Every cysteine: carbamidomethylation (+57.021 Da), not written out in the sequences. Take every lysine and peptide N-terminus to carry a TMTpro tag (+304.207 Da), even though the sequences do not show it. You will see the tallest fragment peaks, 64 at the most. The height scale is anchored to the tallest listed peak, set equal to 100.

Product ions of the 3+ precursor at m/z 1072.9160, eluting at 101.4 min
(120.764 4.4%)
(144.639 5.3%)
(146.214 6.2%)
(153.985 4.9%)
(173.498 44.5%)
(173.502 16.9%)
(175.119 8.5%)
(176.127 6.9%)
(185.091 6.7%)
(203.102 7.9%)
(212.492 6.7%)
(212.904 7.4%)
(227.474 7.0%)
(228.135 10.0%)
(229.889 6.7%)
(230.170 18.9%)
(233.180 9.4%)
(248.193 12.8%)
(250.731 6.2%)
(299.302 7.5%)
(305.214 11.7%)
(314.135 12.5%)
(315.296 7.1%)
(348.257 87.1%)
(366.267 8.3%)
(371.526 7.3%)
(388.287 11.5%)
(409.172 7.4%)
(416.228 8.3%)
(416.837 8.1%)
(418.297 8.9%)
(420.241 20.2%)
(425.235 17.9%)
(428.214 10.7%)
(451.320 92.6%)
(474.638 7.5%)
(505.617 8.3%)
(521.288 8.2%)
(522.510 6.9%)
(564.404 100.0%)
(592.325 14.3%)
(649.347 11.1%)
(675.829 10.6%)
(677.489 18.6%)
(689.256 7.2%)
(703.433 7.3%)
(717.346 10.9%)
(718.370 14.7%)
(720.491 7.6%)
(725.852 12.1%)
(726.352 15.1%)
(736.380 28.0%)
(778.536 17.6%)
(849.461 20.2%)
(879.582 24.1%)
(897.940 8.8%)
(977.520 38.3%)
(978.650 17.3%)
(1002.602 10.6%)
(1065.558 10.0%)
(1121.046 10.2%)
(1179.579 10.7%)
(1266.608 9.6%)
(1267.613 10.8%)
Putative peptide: DTAGSLQSDSTTETIAENIVTTILK 0.99
Cleavages seen: 16 of 24
Observed mass: 3215.726 Da
Ion assignments: 451.320 is y1 +K; 564.404 is y2 +L; 677.489 is y3 +I; 778.536 is y4 +T; 879.582 is y5 +T; 978.650 is y6 +V; 703.433 is y10 2+; 420.241 is b1 +D; 521.288 is b2 +T; 592.325 is b3 +A; 649.347 is b4 +G; 736.380 is b5 +S; 849.461 is b6 +L; 977.520 is b7 +Q; 1179.579 is b9 +SD; 1266.608 is b10 +S; 718.370 is b5-H2O; 185.091 is internal TT-H2O; 203.102 is internal TT; 228.135 is internal NI; 428.214 is internal IAEN; 305.214 is cleaved tag; 1267.613 is b10 13C

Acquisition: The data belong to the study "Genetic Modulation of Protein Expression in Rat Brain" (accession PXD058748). The specimen is from Rattus norvegicus. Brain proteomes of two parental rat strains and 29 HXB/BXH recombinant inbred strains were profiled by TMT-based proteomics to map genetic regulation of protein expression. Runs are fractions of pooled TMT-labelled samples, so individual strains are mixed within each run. The sample: material: whole brain. Protein digestion was performed with trypsin. Instrument and fragmentation method: Orbitrap Fusion, HCD.